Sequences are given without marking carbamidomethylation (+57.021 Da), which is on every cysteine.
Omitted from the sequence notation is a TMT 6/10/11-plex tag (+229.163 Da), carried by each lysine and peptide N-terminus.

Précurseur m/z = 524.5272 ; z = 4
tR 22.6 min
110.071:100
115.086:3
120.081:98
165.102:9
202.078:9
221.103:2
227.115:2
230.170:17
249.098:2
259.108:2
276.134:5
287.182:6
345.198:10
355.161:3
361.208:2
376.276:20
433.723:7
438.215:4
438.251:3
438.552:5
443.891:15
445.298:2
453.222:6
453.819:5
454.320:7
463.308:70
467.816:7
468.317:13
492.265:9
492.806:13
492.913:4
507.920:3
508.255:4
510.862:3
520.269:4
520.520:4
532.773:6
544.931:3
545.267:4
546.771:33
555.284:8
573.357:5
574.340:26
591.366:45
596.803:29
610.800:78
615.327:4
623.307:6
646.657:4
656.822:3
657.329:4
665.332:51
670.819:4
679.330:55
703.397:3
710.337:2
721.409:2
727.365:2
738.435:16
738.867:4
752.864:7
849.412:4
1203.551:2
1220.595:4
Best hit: DFMSRPEQHFQSK (prob. 0.99)
Modifications: only the fixed ones
Molecular formula: C87[13C]8H145N23[15N]2O26S
Mass error: +3.6 ppm
Cleavages seen: 11 of 12
From protein: YokE-like PH domain-containing protein (EU348_15935, A0A411DQD7)
Residues the ladder does not order: P6-E7
Marked peaks: H immonium = 110.071 | F immonium = 120.081 | b8++ = 610.800 | y2 = 463.308 | b9++ = 679.330 | y3 = 591.366 | b7++ = 546.771 | y3-NH3 = 574.340 | y1 = 376.276 | intact tag = 230.170 | y4 = 738.435 | b1 = 345.198 | b2 = 492.265 | b10++ = 752.864 | b5++ = 433.723 | b9+++ = 453.222 | y3-H2O++ = 287.182 | b3 = 623.307 | y3-H2O = 573.357 | internal FQ = 276.134 | b8 = 1220.595 | b5-NH3 = 849.412 | prec-NH3++++ isotope = 520.520 | y8++ = 615.327 | prec-NH3++++ = 520.269 | b9-NH3++ = 670.819 | b11+++ isotope = 545.267 | y5++ = 438.251 | b11+++ = 544.931 | internal PEQ = 355.161 | b4 = 710.337 | y4-NH3 = 721.409 | y4-NH3++ = 361.208 | y2-H2O = 445.298

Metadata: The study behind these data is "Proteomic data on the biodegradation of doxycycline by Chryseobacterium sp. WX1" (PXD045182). Derived from Chryseobacterium sp. P567. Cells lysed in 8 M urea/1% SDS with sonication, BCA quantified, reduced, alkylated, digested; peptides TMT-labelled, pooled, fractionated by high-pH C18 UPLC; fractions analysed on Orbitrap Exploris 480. Enzyme used for proteolysis: trypsin. These are HCD spectra acquired on Orbitrap Exploris 480.